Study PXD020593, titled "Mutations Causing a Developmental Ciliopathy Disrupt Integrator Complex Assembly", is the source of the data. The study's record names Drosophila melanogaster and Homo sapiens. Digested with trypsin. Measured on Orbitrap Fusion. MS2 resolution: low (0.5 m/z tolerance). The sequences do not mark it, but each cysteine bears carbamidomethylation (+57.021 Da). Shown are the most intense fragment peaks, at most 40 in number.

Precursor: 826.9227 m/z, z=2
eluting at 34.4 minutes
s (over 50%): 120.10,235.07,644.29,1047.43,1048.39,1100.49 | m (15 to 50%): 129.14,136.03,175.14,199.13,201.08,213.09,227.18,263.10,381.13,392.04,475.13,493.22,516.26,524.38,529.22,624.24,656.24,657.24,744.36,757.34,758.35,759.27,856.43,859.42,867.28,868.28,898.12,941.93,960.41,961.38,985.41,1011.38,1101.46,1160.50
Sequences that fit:
  DFETLSTDTELLLR (prob. 99%)
Modifications: none
Calculated monoisotopic mass: 1651.8305 Da
Precursor error: +0.2 ppm
Share of listed intensity explained: 45%
Backbone bonds with an ion: 8 of 13
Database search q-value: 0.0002
Source protein: Integrator complex subunit 1 (IntS1, Q9W1C5)
Protein positions: 1676-1689
Organism: Drosophila melanogaster
Measured neutral mass: 1651.831 Da
Stretches of unproven order: D1-F2, T9-L13
Peak labels: {"175.14": "y(1)", "744.36": "y(6)", "859.42": "y(7)", "960.41": "y(8)", "1047.43": "y(9)", "524.38": "y(9)^2+", "1160.50": "y(10)", "263.10": "b(2)", "392.04": "b(3)", "493.22": "b(4)", "475.13": "b(4)-18", "235.07": "a(2)", "120.10": "immonium F", "1048.39": "y(9) isotope"}